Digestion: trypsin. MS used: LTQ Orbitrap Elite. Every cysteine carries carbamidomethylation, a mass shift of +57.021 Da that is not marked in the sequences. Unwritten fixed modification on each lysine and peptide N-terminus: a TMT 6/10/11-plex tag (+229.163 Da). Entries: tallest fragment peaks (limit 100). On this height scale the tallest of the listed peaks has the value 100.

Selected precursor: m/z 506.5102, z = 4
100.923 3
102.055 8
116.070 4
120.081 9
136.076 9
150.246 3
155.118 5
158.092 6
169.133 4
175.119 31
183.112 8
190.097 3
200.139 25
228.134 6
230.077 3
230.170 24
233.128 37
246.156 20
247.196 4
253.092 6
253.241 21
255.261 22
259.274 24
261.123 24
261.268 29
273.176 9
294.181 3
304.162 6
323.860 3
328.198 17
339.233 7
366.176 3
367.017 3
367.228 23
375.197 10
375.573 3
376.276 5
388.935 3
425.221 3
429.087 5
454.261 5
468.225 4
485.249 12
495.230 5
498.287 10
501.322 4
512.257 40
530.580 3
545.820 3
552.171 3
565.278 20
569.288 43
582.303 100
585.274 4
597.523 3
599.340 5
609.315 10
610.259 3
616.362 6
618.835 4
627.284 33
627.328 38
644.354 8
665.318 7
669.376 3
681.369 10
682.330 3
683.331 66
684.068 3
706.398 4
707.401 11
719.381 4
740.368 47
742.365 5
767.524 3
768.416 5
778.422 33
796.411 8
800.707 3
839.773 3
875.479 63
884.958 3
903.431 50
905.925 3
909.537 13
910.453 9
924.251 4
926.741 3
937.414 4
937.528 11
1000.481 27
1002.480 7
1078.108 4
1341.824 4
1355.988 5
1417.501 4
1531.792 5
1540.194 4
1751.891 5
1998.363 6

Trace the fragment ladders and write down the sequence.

Precursor (4+) at m/z 506.5102: neutral mass 2022.012 Da.

From the C-terminus, the y series, with water plus one proton (19.018) as its origin:
y1 175.119: +156.101 = R
y2 246.156: +71.037 = A
y3 375.197: +129.041 = E
y4 512.257: +137.060 = H
y5 627.284: +115.027 = D
y6 740.368: +113.084 = L/I
y7 903.431: +163.063 = Y
y8 1000.481: +97.050 = P
MH+ minus the last y ion: 1022.54 = a stretch that the mass alone does not identify

In the b series, reading runs from the N-terminus and begins at a proton (1.007):
b1 367.228: +366.221 = H with the terminal +229.16
b2 454.261: +87.033 = S
b3 569.288: +115.027 = D
b4 683.331: +114.043 = N
b5 796.411: +113.080 = L/I
b6 910.453: +114.042 = N

b 910.453 plus y 1000.481 differs from the neutral mass plus two protons by 113.09 = L/I

HSDNINLPYLDHEAR matches; calculated mass 2022.012 Da. The mass differences alone cannot distinguish L from I.

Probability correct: 99%
Ion assignments: 175.12 y(1)+; 246.16 y(2)+; 375.20 y(3)+; 512.26 y(4)+; 627.28 y(5)+; 740.37 y(6)+; 903.43 y(7)+; 1000.48 y(8)+; 367.23 b(1)+; 454.26 b(2)+; 569.29 b(3)+; 683.33 b(4)+; 796.41 b(5)+; 910.45 b(6)+; 158.09 y(1)-NH3+; 495.23 y(4)-NH3+; 610.26 y(5)-NH3+; 665.32 b(4)-H2O+; 339.23 a(1)+; 768.42 a(5)+; 366.18 internal LDH; 102.06 immonium E; 136.08 immonium Y; 230.17 tag ion